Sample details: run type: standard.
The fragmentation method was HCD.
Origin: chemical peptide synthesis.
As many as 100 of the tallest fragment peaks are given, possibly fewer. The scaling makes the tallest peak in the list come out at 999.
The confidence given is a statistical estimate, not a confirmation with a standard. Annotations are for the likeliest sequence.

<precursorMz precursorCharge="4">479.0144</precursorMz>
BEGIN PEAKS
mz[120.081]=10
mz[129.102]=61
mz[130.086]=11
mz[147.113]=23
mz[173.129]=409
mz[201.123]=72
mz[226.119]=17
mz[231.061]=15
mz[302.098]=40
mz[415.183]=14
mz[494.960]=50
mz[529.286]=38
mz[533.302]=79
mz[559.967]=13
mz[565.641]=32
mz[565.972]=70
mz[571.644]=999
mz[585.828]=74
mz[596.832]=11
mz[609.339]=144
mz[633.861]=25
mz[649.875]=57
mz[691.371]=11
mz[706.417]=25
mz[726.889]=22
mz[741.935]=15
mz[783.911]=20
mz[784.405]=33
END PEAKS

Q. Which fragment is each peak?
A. y1-H2O (129.10); y1-NH3 (130.09); y1 (147.11); a2 (173.13); b2 (201.12); internal-DD (231.06); internal-DDA (302.10); internal-LDDA (415.18); y13³⁺ (494.96); y9²⁺ (529.29); y14³⁺ (533.30); y15³⁺ (571.64); y10²⁺ (585.83); y16³⁺ (609.34); y11²⁺ (649.88); y12²⁺ (706.42); y13²⁺ (741.94)

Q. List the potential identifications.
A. SLDDALKLTERPELANK
Estimated confidence: confident, 99%
Alternative assignments: none close

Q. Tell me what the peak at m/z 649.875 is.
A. m/z 649.875 represents y11²⁺, namely the last 11 residues (KLTERPELANK), charge 2+.

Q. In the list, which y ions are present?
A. y1, y9, y10, y11, y12, y13, y14, y15 and y16.

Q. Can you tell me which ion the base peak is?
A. Ion: y15³⁺. m/z: 571.644. Corresponds to the last 15 residues (DDALKLTERPELANK), charge 3+.